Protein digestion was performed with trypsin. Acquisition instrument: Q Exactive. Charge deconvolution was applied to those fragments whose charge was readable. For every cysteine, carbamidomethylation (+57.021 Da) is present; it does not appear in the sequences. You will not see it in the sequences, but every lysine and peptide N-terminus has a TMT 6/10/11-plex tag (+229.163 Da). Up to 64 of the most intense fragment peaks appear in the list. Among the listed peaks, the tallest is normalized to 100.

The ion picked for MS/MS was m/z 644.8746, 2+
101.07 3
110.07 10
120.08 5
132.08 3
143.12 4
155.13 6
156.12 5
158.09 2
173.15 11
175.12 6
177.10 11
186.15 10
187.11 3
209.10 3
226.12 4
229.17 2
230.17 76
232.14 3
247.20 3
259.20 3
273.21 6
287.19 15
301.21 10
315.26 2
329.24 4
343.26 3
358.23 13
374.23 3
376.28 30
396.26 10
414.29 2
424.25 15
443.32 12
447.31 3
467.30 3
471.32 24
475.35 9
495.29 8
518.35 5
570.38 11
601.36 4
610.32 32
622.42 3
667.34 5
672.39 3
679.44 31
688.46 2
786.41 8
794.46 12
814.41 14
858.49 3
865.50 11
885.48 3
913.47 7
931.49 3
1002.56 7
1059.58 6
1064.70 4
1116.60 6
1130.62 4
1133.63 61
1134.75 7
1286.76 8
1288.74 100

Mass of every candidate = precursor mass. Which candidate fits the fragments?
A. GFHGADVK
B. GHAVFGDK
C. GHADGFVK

Choice C (GHADGFVK). Matching b and y ions: 6 for A, 8 for B and 14 for C.

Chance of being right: 99%
Identified fragments:
| m/z | ion |
|---|---|
| 376.28 | y1 +K |
| 475.35 | y2 +V |
| 622.42 | y3 +F |
| 679.44 | y4 +G |
| 794.46 | y5 +D |
| 865.50 | y6 +A |
| 1002.56 | y7 +H |
| 287.19 | b1 +G |
| 424.25 | b2 +H |
| 495.29 | b3 +A |
| 610.32 | b4 +D |
| 667.34 | b5 +G |
| 814.41 | b6 +F |
| 913.47 | b7 +V |
| 259.20 | a1 |
| 396.26 | a2 |
| 467.30 | a3 |
| 786.41 | a6 |
| 885.48 | a7 |
| 1288.74 | prec |
| 110.07 | immonium H |
| 120.08 | immonium F |
| 230.17 | intact tag |